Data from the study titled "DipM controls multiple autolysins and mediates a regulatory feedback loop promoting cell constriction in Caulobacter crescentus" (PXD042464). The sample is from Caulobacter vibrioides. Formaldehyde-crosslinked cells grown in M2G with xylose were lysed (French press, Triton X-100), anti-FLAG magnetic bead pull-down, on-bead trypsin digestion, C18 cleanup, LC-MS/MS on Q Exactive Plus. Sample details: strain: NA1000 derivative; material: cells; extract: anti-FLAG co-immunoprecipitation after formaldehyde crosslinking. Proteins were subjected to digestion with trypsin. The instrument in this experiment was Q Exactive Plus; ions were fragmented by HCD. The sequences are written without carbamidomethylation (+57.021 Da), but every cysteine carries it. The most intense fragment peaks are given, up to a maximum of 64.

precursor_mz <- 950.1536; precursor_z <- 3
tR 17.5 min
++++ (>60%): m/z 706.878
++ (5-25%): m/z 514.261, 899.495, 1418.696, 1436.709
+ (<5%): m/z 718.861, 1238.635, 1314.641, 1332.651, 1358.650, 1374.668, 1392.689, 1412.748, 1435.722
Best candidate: AALSRIADGSHPHVKM(+15.99)GSGDHVIFSSR, probability 60%
Fragment assignments: 706.878 b14 2+, 718.861 y13 2+, 1412.748 b14, 1418.696 y13-H2O, 1436.709 y13